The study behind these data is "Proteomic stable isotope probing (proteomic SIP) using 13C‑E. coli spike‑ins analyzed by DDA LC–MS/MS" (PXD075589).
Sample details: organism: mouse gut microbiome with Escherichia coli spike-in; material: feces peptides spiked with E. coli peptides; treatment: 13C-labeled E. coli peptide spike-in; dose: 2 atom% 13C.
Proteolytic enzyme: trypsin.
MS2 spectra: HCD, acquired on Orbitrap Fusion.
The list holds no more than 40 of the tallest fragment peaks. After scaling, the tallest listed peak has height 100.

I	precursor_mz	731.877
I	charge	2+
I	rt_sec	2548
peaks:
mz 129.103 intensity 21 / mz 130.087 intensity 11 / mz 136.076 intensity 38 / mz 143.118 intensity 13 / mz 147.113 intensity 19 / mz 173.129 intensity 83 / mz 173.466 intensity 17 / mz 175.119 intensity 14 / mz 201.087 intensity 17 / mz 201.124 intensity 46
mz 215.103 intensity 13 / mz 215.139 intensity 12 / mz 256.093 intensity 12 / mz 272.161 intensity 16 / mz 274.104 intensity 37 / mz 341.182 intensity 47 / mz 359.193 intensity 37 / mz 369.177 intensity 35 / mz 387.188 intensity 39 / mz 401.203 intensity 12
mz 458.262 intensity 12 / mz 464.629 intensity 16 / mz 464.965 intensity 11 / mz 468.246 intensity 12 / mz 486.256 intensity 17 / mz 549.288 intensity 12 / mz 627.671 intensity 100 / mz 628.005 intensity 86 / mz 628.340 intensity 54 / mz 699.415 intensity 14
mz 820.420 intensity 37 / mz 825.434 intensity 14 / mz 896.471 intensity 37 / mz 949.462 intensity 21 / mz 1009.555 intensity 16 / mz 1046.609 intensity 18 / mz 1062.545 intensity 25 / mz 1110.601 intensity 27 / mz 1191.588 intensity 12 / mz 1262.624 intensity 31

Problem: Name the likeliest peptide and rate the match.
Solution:
* TVAELEGPNEYLK, probability 99%

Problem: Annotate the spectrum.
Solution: 173.129 a2; 201.124 b2; 136.076 imm(Y); 820.420 y7; 1262.624 y11; 1062.545 y9; 129.103 y1-H2O; 949.462 y8; 147.113 y1; 272.161 b3; 1191.588 y10; 401.203 b4; 130.087 y1-NH3

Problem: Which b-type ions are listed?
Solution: b2, b3 and b4.

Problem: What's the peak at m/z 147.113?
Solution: The annotation at m/z 147.113 is y1, which stands for the last residue (K), charge 1+.

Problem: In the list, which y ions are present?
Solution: y1, y7, y8, y9, y10 and y11.

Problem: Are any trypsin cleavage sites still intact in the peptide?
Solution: Count: 0.